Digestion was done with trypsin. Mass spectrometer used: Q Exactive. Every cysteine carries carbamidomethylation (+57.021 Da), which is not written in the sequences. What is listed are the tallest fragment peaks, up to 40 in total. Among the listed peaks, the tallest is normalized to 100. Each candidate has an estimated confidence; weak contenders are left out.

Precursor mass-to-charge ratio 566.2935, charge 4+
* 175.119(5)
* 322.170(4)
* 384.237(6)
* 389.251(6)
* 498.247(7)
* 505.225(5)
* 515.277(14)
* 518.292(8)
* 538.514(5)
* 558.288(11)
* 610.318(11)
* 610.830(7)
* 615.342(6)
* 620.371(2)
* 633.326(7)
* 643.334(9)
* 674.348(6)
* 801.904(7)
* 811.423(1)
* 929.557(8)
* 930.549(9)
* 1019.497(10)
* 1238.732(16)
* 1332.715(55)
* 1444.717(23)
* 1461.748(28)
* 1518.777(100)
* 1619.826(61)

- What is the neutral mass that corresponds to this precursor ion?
  Multiplying (m/z − 1.00728) by 4 gives a neutral mass of 2261.145 Da.

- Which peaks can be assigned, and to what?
  175.119 is y1 +R, 389.251 is y3 +LT, 518.292 is y4 +E, 633.326 is y5 +D, 610.318 is y10^2, 1332.715 is y11 +L, 1461.748 is y12 +E, 1518.777 is y13 +G, 1619.826 is y14 +T, 384.237 is b3 +QRV, 515.277 is b4 +M, 643.334 is b5 +Q, 322.170 is b5^2, 1444.717 is y12-NH3, 801.904 is y14-NH3^2, 498.247 is b4-NH3, 615.342 is a5

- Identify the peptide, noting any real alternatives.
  {"QRVMQTGELTRTEVDELTR": "99%"}

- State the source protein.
  Zinc ribbon-containing protein (ybeL, A0A0F6AYF1, Salmonella typhimurium), residues 35 to 53 (shared; other genes: 9).

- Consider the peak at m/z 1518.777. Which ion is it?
  m/z 1518.777, ion y13, the last 13 residues (GELTRTEVDELTR), charge 1+.

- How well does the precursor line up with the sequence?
  The m/z calculates to 566.2931, so the error is +0.7 ppm.